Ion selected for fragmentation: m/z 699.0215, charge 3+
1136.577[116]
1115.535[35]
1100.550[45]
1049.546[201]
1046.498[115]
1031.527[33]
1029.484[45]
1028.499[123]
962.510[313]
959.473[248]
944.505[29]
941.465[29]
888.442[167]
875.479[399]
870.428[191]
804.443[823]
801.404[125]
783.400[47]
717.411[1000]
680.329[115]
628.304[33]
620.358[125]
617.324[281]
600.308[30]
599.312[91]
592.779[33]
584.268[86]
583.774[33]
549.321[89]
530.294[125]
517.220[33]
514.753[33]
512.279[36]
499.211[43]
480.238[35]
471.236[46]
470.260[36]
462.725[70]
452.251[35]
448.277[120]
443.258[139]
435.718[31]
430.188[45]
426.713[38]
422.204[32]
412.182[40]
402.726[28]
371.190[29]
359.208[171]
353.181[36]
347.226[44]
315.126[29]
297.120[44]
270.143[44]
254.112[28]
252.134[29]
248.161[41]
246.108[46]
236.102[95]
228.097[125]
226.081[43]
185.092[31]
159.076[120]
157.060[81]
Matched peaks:
y2	248.161
y3	347.226
y4	448.277
y5	549.321
y6	620.358
y7	717.411
y7++	359.208
y8	804.443
y8++	402.726
y9	875.479
y10	962.510
y11	1049.546
y12	1136.577
b4	443.258
b5	530.294
b6	617.324
b8	801.404
b9	888.442
b10	959.473
b10++	480.238
b11	1046.498
y10-H2O	944.505
y11-H2O	1031.527
b5-H2O	512.279
b6-H2O	599.312
b9-H2O	870.428
b9-H2O++	435.718
b10-H2O	941.465
b10-H2O++	471.236
b11-H2O	1028.499
b11-NH3	1029.484
b11-H2O++	514.753
b12-H2O	1115.535
int SA	159.076
int SP	185.092
int SSA-H2O	228.097
int SSA	246.108
int PAT-H2O	252.134
int PAT	270.143
int PATT	371.190
int PSSAS	430.188
int PATTV	470.260
int PSSASS	517.220
Proposed peptide: KSNLSSPSSASSSASPATTVTK
Match probability: 0.99
Modified residues: none
Formula: C85H147N25O36
Monoisotopic mass: 2094.0441 Da
Precursor error: -0.7 ppm
Explained intensity: 85%
Cleavages seen: 16 of 21
From protein: Post-transcriptional regulator MKT1 (MKT1, P40850)
Species: Saccharomyces cerevisiae
Neutral mass: 2094.043 Da
Residues the ladder does not order: K1-L4, P7-S8, T21-K22

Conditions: The sample was obtained from Saccharomyces cerevisiae. Conditions of this sample: material: whole cell lysate, affinity pulldown eluate; medium: YPD; time: mid-exponential phase. The sample was digested using trypsin. Note that the instrument was Q Exactive.